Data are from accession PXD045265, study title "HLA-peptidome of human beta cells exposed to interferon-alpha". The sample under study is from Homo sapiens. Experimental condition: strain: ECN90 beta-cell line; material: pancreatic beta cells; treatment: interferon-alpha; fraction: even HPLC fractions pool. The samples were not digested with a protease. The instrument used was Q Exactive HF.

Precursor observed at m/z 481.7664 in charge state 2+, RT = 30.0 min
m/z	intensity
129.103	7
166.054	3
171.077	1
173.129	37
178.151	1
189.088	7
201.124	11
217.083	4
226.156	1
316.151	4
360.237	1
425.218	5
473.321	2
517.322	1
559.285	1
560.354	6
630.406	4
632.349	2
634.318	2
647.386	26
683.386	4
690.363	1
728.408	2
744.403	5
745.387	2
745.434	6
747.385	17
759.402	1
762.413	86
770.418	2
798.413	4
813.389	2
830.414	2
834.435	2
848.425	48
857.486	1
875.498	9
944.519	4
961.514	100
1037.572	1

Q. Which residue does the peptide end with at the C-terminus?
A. Residue: lysine (K).

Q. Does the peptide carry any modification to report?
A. The answer is no.

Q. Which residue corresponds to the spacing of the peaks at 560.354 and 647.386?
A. The match is serine (S): gap 87.032, residue mass 87.032.

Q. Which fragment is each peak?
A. 360.237: y(3); 473.321: y(4); 560.354: y(5); 647.386: y(6); 762.413: y(7); 875.498: y(8); 201.124: b(2); 316.151: b(3); 759.402: b(7); 129.103: y(1)-H2O; 744.403: y(7)-H2O; 745.387: y(7)-NH3; 857.486: y(8)-H2O; 798.413: b(8)-H2O; 173.129: a(2)

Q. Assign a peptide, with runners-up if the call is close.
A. SLDSSLRGK (confident)

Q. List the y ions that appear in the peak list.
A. y3, y4, y5, y6, y7 and y8.

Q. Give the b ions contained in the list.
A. b2, b3 and b7.

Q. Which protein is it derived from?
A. Tyrosine-protein phosphatase non-receptor type 23 (PTPN23, Q9H3S7), residues 1589 to 1597.